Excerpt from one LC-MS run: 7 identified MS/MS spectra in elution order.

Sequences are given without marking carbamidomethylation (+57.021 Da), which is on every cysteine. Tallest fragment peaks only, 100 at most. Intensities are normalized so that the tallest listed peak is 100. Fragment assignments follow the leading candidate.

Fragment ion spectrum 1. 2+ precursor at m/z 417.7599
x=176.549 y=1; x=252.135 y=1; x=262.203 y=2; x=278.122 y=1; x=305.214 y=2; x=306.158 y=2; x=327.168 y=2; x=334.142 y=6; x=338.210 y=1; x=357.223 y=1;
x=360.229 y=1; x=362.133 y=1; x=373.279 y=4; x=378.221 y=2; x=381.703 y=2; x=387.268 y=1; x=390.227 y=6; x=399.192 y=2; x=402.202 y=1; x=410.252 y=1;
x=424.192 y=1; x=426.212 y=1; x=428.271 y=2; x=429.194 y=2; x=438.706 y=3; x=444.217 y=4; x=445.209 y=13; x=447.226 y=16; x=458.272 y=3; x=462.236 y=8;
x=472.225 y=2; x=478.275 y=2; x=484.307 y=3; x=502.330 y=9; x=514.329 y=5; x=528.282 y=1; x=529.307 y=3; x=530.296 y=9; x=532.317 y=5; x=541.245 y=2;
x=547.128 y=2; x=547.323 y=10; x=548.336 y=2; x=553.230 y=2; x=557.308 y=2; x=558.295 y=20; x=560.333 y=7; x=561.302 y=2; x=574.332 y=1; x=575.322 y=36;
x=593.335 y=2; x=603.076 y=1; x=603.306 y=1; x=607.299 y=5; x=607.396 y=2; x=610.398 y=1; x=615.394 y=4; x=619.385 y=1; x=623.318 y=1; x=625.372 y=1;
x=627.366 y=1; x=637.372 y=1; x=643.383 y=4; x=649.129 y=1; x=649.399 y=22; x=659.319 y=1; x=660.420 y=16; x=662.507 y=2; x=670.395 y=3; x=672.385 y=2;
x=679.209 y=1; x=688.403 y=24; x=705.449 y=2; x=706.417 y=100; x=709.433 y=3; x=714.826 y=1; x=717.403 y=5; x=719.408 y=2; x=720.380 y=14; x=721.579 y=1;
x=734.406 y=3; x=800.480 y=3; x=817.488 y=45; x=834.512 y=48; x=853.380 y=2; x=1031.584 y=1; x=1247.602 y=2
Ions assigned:
373.279,y3
502.330,y4
649.399,y5
706.417,y6
462.236,b4
575.322,b5
688.403,b6
484.307,y4-H2O
444.217,b4-H2O
445.209,b4-NH3
557.308,b5-H2O
558.295,b5-NH3
670.395,b6-H2O
547.323,a5
834.512,precursor
334.142,int(GFE)
447.226,int(GFEL)
Plausible peptides: {"KGFELLK": "secure, 99%"}
Chemical formula: C40H67N9O10

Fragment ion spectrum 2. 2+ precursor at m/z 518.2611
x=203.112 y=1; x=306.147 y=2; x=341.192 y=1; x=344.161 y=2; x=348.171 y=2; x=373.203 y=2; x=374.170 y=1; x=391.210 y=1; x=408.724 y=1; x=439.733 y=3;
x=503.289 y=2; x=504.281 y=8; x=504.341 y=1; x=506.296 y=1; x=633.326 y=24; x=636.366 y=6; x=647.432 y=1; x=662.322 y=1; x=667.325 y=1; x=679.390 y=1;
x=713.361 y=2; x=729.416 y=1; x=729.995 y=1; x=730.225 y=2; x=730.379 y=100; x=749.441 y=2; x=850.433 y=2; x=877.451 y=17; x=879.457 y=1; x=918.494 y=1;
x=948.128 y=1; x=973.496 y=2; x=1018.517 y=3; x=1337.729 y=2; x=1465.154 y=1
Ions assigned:
504.281,y4
633.326,y5
730.379,y6
877.451,y7
306.147,b3
374.170,y3-NH3
Plausible peptides: {"SAFPEITDR": "secure, 99%"}
Chemical formula: C45H70N12O16

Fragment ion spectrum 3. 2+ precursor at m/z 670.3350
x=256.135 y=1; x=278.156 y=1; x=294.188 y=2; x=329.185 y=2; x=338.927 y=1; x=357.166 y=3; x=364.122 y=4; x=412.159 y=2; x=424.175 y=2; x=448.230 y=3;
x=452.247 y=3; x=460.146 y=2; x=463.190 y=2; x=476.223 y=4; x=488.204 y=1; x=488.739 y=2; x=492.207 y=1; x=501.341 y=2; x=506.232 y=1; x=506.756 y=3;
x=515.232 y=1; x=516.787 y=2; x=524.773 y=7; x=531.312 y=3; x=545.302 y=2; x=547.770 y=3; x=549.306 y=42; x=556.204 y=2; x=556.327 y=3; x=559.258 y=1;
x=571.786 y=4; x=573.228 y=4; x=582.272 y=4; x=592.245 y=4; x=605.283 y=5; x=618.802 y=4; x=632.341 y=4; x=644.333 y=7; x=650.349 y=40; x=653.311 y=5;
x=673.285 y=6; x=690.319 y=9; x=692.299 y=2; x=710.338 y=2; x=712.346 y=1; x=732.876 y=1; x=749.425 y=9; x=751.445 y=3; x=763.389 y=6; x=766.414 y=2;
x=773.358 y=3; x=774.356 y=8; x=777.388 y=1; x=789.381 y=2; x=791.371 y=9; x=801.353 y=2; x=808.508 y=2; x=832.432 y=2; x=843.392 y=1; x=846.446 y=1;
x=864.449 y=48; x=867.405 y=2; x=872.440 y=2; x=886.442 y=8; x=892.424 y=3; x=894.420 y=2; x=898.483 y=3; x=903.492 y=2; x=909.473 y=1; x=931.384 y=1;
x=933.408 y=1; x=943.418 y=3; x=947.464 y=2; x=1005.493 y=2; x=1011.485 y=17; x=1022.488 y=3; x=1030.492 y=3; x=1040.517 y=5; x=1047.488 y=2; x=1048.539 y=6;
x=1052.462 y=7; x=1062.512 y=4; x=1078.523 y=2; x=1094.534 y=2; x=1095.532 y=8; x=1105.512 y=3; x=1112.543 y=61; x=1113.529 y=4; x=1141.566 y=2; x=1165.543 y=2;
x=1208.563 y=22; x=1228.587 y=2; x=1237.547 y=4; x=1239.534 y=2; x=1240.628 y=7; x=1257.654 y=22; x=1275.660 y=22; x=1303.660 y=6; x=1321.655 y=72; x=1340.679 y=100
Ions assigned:
294.188,y2
452.247,y4
549.306,y5
650.349,y6
749.425,y7
864.449,y8
1011.485,y9
1112.543,y10
329.185,b3
476.223,b4
690.319,b6
791.371,b7
632.341,y6-H2O
846.446,y8-H2O
1048.539,y10-CH4SO
1094.534,y10-H2O
1095.532,y10-NH3
547.770,y10-H2O++
1208.563,y11-H2O
605.283,y11-NH3++
573.228,b5-H2O
673.285,b6-NH3
773.358,b7-H2O
364.122,int(TM[Oxidation]D)
463.190,int(TM[Oxidation]DV)
Plausible peptides: {"LNTM[Oxidation]DVTPASFK": "secure, 99%"}
Chemical formula: C58H94N14O20S

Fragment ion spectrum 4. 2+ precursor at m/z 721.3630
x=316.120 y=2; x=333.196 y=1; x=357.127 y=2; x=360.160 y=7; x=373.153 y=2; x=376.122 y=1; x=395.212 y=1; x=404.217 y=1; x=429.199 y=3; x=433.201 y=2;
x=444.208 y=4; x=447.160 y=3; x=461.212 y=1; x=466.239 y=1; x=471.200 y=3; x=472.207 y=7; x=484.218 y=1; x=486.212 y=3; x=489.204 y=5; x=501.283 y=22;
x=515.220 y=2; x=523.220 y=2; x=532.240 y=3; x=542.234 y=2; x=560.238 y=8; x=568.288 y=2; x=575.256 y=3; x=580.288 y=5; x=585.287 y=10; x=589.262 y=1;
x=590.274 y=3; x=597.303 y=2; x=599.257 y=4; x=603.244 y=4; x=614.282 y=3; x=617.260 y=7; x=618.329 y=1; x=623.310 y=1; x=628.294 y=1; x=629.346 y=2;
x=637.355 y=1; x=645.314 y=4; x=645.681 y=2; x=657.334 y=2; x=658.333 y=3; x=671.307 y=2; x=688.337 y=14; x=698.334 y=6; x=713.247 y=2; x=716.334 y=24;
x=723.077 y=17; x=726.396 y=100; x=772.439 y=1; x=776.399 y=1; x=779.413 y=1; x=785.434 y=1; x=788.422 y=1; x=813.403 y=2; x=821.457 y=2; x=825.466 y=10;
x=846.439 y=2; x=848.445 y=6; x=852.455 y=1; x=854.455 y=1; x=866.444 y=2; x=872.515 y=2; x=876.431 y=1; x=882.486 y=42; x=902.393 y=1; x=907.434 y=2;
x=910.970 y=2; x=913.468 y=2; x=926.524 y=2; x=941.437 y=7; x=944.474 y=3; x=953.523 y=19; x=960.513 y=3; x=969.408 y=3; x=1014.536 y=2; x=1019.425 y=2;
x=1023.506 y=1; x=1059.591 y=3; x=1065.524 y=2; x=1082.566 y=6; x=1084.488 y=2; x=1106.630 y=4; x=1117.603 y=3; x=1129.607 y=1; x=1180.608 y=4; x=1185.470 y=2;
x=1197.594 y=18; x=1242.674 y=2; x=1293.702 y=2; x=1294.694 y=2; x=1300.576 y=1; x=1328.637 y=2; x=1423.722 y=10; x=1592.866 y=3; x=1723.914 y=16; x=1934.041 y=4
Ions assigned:
333.196,y2
501.283,y4
629.346,y5
726.396,y6
825.466,y7
882.486,y8
953.523,y9
1082.566,y10
1197.594,y11
1328.637,y12
360.160,b3
489.204,b4
560.238,b5
617.260,b6
716.334,b7
941.437,b9
542.234,b5-H2O
599.257,b6-H2O
688.337,a7
580.288,int(PQPAW)
Plausible peptides: {"LMDEAGVPQPAWK": "secure, 99%"}
Chemical formula: C65H100N16O19S

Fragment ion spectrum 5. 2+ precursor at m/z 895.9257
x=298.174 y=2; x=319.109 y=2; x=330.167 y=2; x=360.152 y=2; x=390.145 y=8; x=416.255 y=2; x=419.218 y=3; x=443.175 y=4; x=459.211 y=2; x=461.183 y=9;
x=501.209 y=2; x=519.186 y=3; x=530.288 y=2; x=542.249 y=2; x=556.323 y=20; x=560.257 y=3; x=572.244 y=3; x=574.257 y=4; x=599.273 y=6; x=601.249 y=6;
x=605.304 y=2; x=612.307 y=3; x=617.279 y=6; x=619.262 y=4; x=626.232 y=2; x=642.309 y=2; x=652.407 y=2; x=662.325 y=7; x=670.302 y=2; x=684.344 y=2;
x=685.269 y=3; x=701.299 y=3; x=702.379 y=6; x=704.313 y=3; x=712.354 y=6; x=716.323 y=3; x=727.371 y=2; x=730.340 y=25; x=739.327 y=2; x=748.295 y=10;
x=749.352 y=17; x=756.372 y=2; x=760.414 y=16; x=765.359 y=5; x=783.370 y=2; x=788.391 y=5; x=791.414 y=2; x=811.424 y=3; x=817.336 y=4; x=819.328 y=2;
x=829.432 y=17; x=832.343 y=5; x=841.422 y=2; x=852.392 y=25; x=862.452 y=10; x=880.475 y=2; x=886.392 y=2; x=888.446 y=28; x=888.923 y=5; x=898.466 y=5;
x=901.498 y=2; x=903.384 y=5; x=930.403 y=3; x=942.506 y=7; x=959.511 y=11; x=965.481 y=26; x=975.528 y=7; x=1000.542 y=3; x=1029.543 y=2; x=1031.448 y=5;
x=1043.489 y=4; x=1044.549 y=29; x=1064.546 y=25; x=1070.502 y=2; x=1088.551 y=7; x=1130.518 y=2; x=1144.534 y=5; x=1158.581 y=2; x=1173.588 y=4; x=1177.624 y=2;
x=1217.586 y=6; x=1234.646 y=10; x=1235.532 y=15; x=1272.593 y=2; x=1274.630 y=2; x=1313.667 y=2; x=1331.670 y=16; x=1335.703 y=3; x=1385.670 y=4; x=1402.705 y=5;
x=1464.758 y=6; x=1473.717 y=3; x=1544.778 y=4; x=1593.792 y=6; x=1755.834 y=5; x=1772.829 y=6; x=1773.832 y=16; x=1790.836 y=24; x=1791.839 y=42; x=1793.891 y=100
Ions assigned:
556.323,y5
760.414,y7
959.511,y9
1088.551,y10
1217.586,y11
574.257,b5
832.343,b7
903.384,b8
1031.448,b9
1235.532,b11
1313.667,y12-NH3
1790.836,precursor
1791.839,precursor isotope
Plausible peptides: {"EMEALEEAQGFPVANR": "probable, 90%"}
Chemical formula: C76H119N21O27S

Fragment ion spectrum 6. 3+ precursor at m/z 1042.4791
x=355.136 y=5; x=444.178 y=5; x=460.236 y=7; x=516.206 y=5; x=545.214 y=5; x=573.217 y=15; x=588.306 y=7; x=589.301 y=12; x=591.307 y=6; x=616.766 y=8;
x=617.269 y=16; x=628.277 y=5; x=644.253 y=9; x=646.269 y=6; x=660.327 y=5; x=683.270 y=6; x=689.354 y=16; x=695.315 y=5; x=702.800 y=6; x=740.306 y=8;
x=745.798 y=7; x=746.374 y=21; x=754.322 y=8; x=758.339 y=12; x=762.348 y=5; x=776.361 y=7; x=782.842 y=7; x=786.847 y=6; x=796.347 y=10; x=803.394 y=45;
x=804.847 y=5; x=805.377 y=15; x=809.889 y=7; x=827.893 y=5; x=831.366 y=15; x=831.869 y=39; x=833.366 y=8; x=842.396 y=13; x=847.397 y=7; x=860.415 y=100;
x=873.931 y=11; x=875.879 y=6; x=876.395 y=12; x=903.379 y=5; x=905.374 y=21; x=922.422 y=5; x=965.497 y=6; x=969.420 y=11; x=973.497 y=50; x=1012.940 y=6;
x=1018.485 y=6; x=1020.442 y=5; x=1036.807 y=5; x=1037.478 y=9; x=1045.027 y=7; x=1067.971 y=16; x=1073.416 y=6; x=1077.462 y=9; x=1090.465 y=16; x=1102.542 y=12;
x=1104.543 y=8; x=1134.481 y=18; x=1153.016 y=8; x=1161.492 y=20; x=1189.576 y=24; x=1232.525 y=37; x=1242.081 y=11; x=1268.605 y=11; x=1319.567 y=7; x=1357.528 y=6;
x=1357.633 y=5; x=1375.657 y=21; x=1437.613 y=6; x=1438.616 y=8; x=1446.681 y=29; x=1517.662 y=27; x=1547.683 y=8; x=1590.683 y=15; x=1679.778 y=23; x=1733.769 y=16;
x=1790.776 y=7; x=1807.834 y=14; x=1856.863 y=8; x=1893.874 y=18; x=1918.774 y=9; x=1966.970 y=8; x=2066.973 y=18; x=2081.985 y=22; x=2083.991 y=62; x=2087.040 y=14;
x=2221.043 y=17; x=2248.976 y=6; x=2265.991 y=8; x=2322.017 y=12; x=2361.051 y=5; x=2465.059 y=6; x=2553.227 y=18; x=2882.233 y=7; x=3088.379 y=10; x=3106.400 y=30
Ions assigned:
460.236,y4
588.306,y6
689.354,y7
746.374,y8
803.394,y9
860.415,y10
973.497,y11
1102.542,y12
1189.576,y13
1375.657,y15
1446.681,y16
809.889,y18++
873.931,y20++
1893.874,y21
1018.485,y23++
2221.043,y26
2553.227,y30
444.178,b4
573.217,b5
644.253,b6
905.374,b9
1090.465,b12
1161.492,b13
1232.525,b14
1807.834,b21
2265.991,b25
2882.233,b33
842.396,y10-H2O
1357.633,y15-H2O
1268.605,y30-NH3++
683.270,b7-H2O
1073.416,b12-NH3
1590.683,b18-H2O
1733.769,b20-NH3
1790.776,b21-NH3
2248.976,b25-NH3
1036.807,precursor-NH3+++
Plausible peptides: {"EQDAEAGGFGGAAAFGATAAGESELGGGTGADTPK": "secure, 99%"}
Chemical formula: C130H197N37O53

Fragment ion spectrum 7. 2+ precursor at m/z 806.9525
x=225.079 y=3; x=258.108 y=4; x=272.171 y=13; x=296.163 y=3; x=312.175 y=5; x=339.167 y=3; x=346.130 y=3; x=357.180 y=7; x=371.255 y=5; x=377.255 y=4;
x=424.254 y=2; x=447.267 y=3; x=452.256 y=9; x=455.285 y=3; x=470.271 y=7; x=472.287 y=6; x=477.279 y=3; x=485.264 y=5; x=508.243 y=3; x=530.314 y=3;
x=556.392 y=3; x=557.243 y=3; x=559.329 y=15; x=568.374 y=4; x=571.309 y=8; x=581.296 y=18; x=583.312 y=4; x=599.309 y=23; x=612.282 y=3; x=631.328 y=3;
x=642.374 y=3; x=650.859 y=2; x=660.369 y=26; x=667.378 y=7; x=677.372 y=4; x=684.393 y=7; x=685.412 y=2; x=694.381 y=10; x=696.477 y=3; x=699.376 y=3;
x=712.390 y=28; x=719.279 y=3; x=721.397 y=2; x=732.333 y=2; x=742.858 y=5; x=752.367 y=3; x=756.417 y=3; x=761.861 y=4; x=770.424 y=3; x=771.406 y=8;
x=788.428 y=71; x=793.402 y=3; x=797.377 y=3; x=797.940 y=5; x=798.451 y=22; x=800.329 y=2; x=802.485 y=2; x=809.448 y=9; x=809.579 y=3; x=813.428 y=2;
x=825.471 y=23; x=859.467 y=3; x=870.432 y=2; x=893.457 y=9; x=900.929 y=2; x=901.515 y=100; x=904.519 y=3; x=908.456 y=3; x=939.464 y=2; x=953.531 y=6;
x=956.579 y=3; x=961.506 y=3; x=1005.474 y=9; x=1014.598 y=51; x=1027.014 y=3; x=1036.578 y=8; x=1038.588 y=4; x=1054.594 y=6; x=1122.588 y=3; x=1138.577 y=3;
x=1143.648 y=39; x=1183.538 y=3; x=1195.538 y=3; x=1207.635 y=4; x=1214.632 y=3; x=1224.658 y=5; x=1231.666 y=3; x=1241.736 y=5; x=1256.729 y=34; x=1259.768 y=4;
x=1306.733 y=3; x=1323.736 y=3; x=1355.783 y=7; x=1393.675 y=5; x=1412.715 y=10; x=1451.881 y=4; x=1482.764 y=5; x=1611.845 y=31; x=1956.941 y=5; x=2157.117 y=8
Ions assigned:
272.171,y2
472.287,y4
559.329,y5
660.369,y6
788.428,y7
901.515,y8
1014.598,y9
1143.648,y10
1256.729,y11
1355.783,y12
258.108,b2
357.180,b3
599.309,b5
712.390,b6
825.471,b7
953.531,b8
1054.594,b9
770.424,y7-H2O
771.406,y7-NH3
339.167,b3-H2O
452.256,b4-H2O
581.296,b5-H2O
694.381,b6-H2O
1036.578,b9-H2O
1224.658,b11-H2O
1323.736,b12-H2O
571.309,a5
684.393,a6
797.940,precursor-H2O++
798.451,precursor-NH3++
455.285,int(VLEI)
Plausible peptides: {"EQVLEIIQTSTVPR": "secure, 99%"}
Chemical formula: C70H121N19O24

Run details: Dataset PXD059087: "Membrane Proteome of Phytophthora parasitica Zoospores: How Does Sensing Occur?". Organism of origin: Phytophthora nicotianae. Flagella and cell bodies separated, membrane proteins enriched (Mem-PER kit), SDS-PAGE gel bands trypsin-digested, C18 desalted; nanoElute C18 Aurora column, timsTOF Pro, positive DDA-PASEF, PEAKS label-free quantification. Sample details: material: zoospore flagella membrane fraction; time: zoospore stage; medium: V8 liquid medium, then 2% water agar for 7 days, zoospores released in water; extract: membrane-enriched (Mem-PER), SDS-PAGE gel band in-gel tryptic digest. Proteins were subjected to digestion with trypsin. Analysis was carried out on timsTOF Pro.